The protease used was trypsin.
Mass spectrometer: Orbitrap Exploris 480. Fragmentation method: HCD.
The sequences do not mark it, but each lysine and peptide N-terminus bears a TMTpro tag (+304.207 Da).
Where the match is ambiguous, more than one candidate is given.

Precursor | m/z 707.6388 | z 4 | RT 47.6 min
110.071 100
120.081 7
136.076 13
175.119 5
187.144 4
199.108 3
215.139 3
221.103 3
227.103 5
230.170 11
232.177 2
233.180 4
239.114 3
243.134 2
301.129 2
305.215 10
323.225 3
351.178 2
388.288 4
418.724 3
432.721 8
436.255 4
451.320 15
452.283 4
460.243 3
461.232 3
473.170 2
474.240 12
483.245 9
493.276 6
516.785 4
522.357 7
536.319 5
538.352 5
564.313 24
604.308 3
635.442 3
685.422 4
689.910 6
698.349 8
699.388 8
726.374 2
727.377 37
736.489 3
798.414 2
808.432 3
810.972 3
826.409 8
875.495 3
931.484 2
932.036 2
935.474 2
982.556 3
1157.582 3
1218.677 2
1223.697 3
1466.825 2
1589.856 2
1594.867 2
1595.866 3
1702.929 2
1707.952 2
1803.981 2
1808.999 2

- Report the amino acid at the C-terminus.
  Lysine [K].

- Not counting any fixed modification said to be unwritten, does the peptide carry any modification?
  Nope.

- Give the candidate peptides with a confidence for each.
  MGAYHTIELEPNRQFTLAK 0.99

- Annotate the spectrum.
  H immonium 110.071, F immonium 120.081, Y immonium 136.076, int(TI-CO) 187.144, int(EP-CO) 199.108, int(TI) 215.139, int(HT-H2O) 221.103, int(EP) 227.103, int(HT) 239.114, int(IE) 243.134, int(YH) 301.129, whole tag 305.215, b5²⁺ 432.721, b1 436.255, y1 451.320, b6-H2O²⁺ 474.240, b6²⁺ 483.245, b2 493.276, y2 522.357, a3 536.319, b3 564.313, b8²⁺ 604.308, y3 635.442, y9²⁺ 689.910, b4 727.377, y4 736.489, y11²⁺ 810.972, y12²⁺ 875.495, y13²⁺ 932.036, y14²⁺ 982.556

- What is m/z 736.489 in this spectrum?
  The ion at m/z 736.489 is y4, corresponding to the last 4 residues (TLAK), charge 1+.